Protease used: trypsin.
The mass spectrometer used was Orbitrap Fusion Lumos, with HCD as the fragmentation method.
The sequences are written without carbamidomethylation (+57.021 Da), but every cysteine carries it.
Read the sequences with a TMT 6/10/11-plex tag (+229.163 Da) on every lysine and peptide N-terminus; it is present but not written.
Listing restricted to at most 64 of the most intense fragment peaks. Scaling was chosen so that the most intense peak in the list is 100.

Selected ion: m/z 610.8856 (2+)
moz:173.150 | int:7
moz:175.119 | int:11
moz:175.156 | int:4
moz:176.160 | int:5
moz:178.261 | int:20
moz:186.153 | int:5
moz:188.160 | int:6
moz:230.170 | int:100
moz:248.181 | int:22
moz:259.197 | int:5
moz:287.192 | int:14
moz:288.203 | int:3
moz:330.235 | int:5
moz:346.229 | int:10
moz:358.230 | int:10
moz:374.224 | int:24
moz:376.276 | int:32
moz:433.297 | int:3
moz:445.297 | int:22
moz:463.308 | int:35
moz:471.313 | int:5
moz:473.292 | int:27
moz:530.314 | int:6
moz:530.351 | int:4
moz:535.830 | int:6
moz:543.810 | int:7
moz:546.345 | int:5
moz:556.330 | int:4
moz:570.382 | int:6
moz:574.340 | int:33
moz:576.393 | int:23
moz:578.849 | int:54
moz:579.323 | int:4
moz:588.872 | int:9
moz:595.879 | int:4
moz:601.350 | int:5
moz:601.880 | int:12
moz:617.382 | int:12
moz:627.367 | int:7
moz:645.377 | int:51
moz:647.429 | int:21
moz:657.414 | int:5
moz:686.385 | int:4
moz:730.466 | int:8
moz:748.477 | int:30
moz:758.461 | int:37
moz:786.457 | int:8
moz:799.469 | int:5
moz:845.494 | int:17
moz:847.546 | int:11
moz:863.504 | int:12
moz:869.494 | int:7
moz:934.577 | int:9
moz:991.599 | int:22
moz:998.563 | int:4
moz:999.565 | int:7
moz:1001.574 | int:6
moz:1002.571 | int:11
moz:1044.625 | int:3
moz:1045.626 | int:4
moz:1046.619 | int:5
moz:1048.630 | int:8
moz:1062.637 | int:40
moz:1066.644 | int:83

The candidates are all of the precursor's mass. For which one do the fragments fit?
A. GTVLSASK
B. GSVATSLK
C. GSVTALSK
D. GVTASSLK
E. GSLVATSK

C; GSVTALSK. b and y ions matched: 6 for A, 10 for B, 14 for C, 6 for D and 9 for E.

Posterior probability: 99%
Matched peaks:
- whole tag, 230.170
- a1, 259.197
- b1, 287.192
- a2, 346.229
- b2, 374.224
- y1, 376.276
- a3, 445.297
- y2, 463.308
- b3, 473.292
- a4, 546.345
- b4-H2O, 556.330
- b4, 574.340
- y3, 576.393
- precursor-H2O^2, 601.880
- a5, 617.382
- b5-H2O, 627.367
- b5, 645.377
- y4, 647.429
- y5-H2O, 730.466
- y5, 748.477
- b6, 758.461
- b7, 845.494
- y6, 847.546
- y7, 934.577